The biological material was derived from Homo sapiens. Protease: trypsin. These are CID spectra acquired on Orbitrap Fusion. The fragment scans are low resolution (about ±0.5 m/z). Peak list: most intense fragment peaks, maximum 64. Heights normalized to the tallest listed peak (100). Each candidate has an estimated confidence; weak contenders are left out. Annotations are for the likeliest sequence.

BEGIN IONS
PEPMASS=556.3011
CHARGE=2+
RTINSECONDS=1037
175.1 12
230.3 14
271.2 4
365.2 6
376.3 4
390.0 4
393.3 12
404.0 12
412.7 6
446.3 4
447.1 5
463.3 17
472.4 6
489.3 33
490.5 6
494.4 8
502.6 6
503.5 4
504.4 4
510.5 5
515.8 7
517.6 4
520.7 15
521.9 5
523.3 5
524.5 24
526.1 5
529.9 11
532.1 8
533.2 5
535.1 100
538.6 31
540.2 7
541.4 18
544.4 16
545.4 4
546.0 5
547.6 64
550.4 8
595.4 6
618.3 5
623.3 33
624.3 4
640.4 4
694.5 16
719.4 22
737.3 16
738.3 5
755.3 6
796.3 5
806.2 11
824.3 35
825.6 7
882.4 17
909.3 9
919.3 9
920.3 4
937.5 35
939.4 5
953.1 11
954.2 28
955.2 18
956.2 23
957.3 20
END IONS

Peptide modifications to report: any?
The answer is yes: a TMT 6/10/11-plex tag on the N-terminus.

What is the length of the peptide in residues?
The peptide is 7 residues long.

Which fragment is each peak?
175.1 y1+
271.2 y2-NH3+
365.2 a1+
393.3 b1+
489.3 y4+
490.5 y4+ isotope
494.4 b2+
547.6 p-H2O++
595.4 a3+
618.3 y5+
623.3 b3+
624.3 b3+ isotope
719.4 y6+
737.3 b4+
738.3 b4+ isotope
824.3 b5+
937.5 b6+

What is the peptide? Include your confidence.
- (+229.16)-YTENSLR, very strong

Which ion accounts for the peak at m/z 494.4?
The m/z 494.4 peak is b2+, meaning the first 2 residues (YT), charge 1+.

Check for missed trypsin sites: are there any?
No missed sites.

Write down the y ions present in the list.
y1, y4, y5 and y6.